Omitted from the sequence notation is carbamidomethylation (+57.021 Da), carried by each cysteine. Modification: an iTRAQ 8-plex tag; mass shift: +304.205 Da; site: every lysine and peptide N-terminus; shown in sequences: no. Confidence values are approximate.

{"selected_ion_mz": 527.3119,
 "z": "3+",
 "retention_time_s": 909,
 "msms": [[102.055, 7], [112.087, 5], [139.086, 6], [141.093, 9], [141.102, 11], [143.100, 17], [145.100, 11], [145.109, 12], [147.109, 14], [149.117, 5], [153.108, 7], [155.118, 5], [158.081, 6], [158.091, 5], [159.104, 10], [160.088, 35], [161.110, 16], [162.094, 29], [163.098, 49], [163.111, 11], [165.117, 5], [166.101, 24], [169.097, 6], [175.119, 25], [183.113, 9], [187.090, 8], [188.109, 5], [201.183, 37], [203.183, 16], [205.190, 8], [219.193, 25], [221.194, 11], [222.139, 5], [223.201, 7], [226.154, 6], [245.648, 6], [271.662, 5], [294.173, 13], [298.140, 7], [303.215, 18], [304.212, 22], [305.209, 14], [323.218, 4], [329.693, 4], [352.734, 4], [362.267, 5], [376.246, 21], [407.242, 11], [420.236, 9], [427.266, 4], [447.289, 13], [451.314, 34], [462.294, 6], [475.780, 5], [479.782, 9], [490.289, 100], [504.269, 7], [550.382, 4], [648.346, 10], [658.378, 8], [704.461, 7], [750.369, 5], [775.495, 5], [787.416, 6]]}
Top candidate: ANPAEAATVK
Certainty: 99%
Alternative assignments: none
PTMs: only the fixed ones | Calculated mass: 1578.9191 Da | Mass error: -3.3 ppm | Matched intensity: 27% | Bonds covered: 6 of 9 | Protein's organism: Microcystis aeruginosa
Explained peaks:
b(2): 490.289
y(1): 451.314
b(1): 376.246
whole tag: 305.209
b(4): 658.378
y(4)-18: 704.461
internal-PAE: 298.140
imm E: 102.055
a(2): 462.294
b(5): 787.416
y(5)-18: 775.495
y(2): 550.382
y(4)-18^2: 352.734

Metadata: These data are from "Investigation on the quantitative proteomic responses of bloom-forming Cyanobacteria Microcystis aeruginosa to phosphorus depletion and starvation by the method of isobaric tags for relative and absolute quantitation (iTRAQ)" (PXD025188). Organism: Microcystis aeruginosa. Sample details: strain: FACHB-905; material: cells; medium: BG-11 with varied phosphorus; time: 7 days; mixed conditions: phosphorus 5.4 mg/L (2 replicates), 0.054 mg/L (3 replicates), 0 mg/L (3 replicates); fraction: SCX fraction 6. The proteins were cleaved with trypsin. The measurements used Q Exactive HF as the mass spectrometer and HCD for fragmentation.